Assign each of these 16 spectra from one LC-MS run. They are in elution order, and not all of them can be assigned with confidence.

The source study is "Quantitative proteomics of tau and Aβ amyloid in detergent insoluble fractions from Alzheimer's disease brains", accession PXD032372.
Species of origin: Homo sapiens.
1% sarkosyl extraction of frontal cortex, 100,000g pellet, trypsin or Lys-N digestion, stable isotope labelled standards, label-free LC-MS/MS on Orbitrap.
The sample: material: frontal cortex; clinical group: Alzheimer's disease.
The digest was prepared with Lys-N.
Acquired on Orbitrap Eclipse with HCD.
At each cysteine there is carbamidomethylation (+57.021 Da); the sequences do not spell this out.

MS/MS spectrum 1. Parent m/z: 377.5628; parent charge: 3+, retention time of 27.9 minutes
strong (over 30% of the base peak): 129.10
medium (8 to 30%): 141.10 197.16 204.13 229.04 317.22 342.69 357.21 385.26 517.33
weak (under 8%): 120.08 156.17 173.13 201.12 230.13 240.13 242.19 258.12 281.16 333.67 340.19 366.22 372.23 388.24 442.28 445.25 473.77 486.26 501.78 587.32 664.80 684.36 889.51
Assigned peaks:
204.13: y_2+
242.19: b_2+
317.22: y_3+
340.19: b_3-NH3+
342.69: b_6-NH3++
357.21: b_3+
445.25: y_8++
486.26: b_4+
517.33: y_5+
684.36: b_6-NH3+
889.51: y_8+
Candidates:
* KIDEKSLIKG	0.98
Elemental formula: C50H91N13O16
Matched intensity: 29%
Protein match: Syntaxin-binding protein 3 (STXBP3, O00186)
Measured neutral mass: 1129.667 Da

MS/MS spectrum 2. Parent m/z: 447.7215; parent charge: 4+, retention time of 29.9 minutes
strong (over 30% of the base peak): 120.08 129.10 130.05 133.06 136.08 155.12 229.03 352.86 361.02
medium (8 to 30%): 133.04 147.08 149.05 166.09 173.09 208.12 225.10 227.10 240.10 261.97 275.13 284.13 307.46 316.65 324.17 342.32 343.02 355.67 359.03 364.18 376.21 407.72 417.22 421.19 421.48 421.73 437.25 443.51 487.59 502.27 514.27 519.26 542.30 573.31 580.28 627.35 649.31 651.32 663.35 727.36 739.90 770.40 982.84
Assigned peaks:
120.08: immonium F
129.10: b_2++
133.04: immonium C(cam)
133.06: y_1+
355.67: b_6-NH3++
364.18: b_6++
519.26: b_4+
663.35: b_6-CH4SO+
727.36: b_6+
Candidates:
* KKM(ox)DAHPPRLFACSN	0.80
* something unlisted	0.20
Measured neutral mass: 1786.857 Da

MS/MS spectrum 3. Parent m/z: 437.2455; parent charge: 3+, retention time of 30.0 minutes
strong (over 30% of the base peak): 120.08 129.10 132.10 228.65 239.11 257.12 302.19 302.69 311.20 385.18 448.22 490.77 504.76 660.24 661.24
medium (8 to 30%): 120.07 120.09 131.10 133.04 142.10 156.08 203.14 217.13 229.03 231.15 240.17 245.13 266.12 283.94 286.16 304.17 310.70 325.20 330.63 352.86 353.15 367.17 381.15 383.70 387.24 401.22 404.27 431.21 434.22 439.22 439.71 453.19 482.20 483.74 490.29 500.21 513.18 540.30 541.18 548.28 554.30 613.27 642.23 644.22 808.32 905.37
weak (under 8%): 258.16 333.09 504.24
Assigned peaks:
132.10: y_1+
203.14: y_2+
383.70: b_6++
439.22: b_7-H2O++
439.71: b_7-NH3++
448.22: b_7++
504.76: b_8++
554.30: b_9++
Candidates:
* KNRETHEIVAL	0.95
Elemental formula: C56H96N18O18
Matched intensity: 18%
Protein match: Cyclin-dependent kinase 5 (CDK5, Q00535)
Measured neutral mass: 1308.715 Da

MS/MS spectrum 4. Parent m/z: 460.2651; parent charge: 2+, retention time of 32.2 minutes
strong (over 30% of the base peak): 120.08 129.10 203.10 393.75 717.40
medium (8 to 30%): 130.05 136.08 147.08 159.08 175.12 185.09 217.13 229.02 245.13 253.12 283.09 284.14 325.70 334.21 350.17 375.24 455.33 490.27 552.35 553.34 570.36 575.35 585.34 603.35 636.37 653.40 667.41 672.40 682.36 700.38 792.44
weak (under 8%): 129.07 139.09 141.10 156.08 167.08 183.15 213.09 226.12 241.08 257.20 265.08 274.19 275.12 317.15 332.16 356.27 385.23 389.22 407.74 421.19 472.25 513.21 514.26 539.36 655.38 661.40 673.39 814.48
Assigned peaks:
120.08: immonium F
253.12: y_2+
257.20: b_2+
325.70: b_6-NH3++
332.16: y_3-H2O+
334.21: b_6++
350.17: y_3+
356.27: b_3+
407.74: b_7++
455.33: b_4+
552.35: b_5-H2O+
570.36: b_5+
667.41: b_6+
814.48: b_7+
Candidates:
* KKVVDPFS	0.95
Elemental formula: C43H70N10O12
Matched intensity: 25%
Protein match: Small ribosomal subunit protein eS1 (RPS3A, P61247)
Measured neutral mass: 918.516 Da

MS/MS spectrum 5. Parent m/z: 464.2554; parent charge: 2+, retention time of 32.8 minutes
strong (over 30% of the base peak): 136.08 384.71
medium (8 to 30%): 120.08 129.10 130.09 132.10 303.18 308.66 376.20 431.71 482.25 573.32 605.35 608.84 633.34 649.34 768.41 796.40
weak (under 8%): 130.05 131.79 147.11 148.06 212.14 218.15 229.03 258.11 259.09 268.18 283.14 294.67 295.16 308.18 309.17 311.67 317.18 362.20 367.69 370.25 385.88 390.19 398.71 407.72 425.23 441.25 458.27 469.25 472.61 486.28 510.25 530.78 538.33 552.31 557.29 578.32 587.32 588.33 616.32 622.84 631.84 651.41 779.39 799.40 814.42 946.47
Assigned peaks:
120.08: immonium F
132.10: y_1+
136.08: immonium Y
268.18: b_2-NH3+
295.16: y_2+
308.18: b_5-H2O++
308.66: b_5-NH3++
317.18: b_5++
390.19: b_6-NH3++
398.71: b_6++
469.25: b_4-NH3+
486.28: b_4+
605.35: a_5+
616.32: b_5-NH3+
633.34: b_5+
768.41: a_6+
779.39: b_6-NH3+
796.40: b_6+
799.40: y_6+
Candidates:
* KRSNFYI	0.60
* something unlisted	0.40
Measured neutral mass: 926.496 Da

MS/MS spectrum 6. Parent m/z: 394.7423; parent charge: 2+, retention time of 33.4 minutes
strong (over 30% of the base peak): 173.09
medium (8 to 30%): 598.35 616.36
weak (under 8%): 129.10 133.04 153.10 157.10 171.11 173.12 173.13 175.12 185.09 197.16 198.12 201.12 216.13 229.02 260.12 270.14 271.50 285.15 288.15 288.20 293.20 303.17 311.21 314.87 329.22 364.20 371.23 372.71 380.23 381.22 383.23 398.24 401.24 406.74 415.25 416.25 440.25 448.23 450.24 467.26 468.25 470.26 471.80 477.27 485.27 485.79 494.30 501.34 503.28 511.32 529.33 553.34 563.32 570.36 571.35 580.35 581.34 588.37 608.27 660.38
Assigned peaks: none
Candidates: not identified
Measured neutral mass: 787.470 Da
A peptide near this m/z would explain some peaks: KSLSLSPG/2 at m/z 394.73, with y_2+ 173.09, b_2+ 216.13, y_3+ 260.12, b_3+ 329.22, b_4+ 416.25, b_5+ 529.33, b_6+ 616.36

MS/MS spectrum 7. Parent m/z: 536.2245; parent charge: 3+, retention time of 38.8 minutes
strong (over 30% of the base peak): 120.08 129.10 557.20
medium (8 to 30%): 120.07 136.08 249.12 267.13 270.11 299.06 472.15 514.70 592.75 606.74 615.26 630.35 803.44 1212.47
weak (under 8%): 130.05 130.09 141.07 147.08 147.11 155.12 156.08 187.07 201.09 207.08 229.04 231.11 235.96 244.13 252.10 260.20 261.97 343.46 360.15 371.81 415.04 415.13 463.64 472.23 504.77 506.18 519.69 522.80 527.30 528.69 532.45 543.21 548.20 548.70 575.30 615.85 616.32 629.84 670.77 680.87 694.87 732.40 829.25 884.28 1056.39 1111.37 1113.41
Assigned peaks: none
Candidates: no confident match
Measured neutral mass: 1605.652 Da

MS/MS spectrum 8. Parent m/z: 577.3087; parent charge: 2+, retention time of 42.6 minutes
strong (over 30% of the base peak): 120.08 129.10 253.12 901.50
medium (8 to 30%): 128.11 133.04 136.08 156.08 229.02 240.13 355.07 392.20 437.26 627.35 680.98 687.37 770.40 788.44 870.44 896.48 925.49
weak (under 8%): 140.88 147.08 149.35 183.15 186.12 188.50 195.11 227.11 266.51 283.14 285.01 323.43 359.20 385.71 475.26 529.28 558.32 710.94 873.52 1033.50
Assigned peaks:
120.08: immonium F
253.12: y_2+
385.71: b_7-H2O++
558.32: b_5+
687.37: b_6+
770.40: b_7-H2O+
901.50: b_8+
Candidates:
* KKSDVETIFS	0.70
* KKVSDEITYA	0.10
* something unlisted	0.20
More than one sequence is compatible with the scan.
Measured neutral mass: 1152.603 Da

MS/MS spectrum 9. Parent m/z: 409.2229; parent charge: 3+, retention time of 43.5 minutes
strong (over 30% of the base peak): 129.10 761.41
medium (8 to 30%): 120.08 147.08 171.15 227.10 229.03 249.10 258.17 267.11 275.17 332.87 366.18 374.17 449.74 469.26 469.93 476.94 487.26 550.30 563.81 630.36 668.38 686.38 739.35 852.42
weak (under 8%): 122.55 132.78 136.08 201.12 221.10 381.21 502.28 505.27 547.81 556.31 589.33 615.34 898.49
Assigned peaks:
120.08: immonium F
147.08: y_2+
171.15: a_2+
275.17: y_3+
366.18: int. VEH
374.17: int. PEF
381.21: y_7++
449.74: y_8++
487.26: int. PEFL
563.81: y_10++
615.34: int. PEFLK
686.38: int. PEFLKA
761.41: y_7+
898.49: y_8+
Candidates:
* VVEHPEFLKAG	0.90
Elemental formula: C57H88N14O16
Matched intensity: 38%
Measured neutral mass: 1224.647 Da

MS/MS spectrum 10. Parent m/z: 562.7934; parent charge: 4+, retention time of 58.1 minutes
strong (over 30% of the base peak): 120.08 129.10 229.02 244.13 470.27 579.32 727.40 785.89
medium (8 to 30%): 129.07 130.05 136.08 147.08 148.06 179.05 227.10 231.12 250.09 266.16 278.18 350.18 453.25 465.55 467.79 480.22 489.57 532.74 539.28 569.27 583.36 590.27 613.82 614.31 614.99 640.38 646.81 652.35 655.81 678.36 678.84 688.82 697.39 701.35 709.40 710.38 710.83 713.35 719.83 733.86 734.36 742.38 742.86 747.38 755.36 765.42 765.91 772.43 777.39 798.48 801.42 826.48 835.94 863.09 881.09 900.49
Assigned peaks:
120.08: immonium F
266.16: b_2+
579.32: b_5+
613.82: y_11++
733.86: y_13-NH3++
734.36: y_13-NH3++ M+1
742.38: y_13++
765.42: b_7+
785.89: y_14++
Candidates:
* KHIAEVSQEVTRSLKDFSSS	0.90
Elemental formula: C96H158N28O34
Matched intensity: 17%
Protein match: Syntaxin-binding protein 1 (STXBP1, P61764)
Measured neutral mass: 2247.144 Da

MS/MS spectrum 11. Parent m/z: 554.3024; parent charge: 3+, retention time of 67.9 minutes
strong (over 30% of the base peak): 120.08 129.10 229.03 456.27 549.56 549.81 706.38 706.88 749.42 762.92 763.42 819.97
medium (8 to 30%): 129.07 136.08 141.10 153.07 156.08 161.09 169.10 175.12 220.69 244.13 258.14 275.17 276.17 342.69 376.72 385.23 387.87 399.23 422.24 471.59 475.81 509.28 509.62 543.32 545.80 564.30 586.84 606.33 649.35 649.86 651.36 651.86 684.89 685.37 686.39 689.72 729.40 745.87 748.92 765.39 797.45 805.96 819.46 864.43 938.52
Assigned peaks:
120.08: immonium F
129.07: y_2-H2O+
129.10: b_2++
258.14: y_3-NH3+
275.17: y_3+
342.69: b_6++
399.23: b_7++
422.24: y_4+
748.92: b_13-H2O++
765.39: y_7+
797.45: b_7+
864.43: y_8+
Candidates:
* KKSPNELVDDLFKGA	0.90
Elemental formula: C74H121N19O24
Matched intensity: 22%
Protein match: NSFL1 cofactor p47 (NSFL1C, Q9UNZ2)
Measured neutral mass: 1659.885 Da

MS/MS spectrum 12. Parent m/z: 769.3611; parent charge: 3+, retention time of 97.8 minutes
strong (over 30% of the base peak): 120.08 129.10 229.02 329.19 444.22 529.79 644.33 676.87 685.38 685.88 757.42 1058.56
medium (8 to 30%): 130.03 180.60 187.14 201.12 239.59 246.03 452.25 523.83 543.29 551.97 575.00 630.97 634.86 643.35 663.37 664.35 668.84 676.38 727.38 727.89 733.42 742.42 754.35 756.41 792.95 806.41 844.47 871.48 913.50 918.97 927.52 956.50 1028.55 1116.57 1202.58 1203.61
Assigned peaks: none
Candidates: no peptide assigned
Measured neutral mass: 2305.061 Da

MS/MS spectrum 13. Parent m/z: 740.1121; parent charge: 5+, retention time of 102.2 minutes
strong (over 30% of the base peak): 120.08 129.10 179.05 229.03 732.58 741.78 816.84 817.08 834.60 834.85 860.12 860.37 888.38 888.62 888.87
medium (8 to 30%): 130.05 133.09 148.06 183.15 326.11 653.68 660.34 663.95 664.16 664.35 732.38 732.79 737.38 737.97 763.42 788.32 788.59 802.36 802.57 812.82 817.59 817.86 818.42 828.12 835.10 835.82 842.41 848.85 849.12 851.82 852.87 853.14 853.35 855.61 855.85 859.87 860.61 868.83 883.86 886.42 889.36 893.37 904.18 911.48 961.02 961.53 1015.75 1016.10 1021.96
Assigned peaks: none
Candidates: no reliable match
Measured neutral mass: 3695.524 Da

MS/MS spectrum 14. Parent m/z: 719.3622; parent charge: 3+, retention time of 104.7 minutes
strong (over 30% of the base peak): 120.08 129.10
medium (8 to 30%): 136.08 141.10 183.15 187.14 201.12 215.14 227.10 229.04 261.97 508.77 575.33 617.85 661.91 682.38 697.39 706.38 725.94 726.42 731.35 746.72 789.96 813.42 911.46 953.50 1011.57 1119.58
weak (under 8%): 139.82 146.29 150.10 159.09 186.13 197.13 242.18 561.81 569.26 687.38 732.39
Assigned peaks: none
Candidates: unknown
Measured neutral mass: 2155.065 Da

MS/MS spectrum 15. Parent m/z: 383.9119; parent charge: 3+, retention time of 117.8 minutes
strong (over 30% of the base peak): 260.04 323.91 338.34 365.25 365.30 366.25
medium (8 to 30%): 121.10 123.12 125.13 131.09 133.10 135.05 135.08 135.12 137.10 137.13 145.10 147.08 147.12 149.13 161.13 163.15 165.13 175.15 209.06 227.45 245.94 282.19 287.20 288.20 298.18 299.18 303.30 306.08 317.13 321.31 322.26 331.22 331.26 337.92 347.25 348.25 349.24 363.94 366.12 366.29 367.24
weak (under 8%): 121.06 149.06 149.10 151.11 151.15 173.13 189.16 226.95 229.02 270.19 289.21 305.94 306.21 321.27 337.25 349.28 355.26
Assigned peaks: none
Candidates: unknown
Measured neutral mass: 1148.714 Da

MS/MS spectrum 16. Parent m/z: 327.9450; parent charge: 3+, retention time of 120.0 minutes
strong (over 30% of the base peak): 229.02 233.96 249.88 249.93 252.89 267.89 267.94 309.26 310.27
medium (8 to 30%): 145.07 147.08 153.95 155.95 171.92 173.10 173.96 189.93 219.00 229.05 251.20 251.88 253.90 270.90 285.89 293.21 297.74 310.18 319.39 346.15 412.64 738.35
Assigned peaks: none
Candidates: unknown
Measured neutral mass: 980.813 Da